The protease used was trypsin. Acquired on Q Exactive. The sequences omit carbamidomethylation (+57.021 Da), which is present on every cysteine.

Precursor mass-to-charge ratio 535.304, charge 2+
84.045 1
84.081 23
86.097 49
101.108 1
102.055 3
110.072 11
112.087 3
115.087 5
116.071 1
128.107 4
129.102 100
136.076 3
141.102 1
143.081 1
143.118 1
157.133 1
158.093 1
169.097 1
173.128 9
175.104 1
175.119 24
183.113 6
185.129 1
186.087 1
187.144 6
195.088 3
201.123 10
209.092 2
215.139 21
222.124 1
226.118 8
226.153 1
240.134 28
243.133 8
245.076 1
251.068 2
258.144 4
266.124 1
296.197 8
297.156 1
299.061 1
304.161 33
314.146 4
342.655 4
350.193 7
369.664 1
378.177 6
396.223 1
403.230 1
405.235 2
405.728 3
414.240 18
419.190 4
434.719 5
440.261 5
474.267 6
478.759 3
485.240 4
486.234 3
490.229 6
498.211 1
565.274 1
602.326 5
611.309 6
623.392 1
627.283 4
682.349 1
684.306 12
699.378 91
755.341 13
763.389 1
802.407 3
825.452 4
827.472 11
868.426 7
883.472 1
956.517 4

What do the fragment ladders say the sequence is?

Given a precursor m/z of 535.304 and a charge of 2+, the neutral mass equals 1068.593 Da.

The y ions, taken from the C-terminus, build up from water plus a proton (19.018):
y1 175.119: +156.101 = R
y2 304.161: +129.042 = E
y3 403.230: +99.069 = V
y4 474.267: +71.037 = A
y5 602.326: +128.059 = Q
y6 699.378: +97.052 = P
y7 827.472: +128.094 = K
y8 956.517: +129.045 = E
Difference between MH+ and the last y ion: 113.08 = L/I

The sequence assigned to this spectrum is IEKPQAVER, and its computed mass is 1068.593 Da. Telling L from I takes more than these masses.

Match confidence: near certain, 99%
Identified fragments:
imm(E-H2O) 84.045
imm(K-NH3) 84.081
imm(L/I) 86.097
imm(K) 101.108
imm(E) 102.055
imm(R-NH3) 112.087
y1-NH3 158.093
y1 175.119
a2 215.139
int(PQ) 226.118
int(KP) 226.153
int(EK-H2O) 240.134
b2 243.133
int(EK) 258.144
int(PQA) 297.156
y2 304.161
y6++ 350.193
int(PQAV) 396.223
y3 403.230
y7-H2O++ 405.235
y7-NH3++ 405.728
y7++ 414.240
y4 474.267
y8++ 478.759
y5 602.326
y6-NH3 682.349
y6 699.378
y7 827.472
y8 956.517
Likely co-fragmented peptide: VTLAGHADER [z=2] - b2 201.123, y3 419.190, y4 490.229, y5 627.283, y6 684.306, y7 755.341, y8 868.426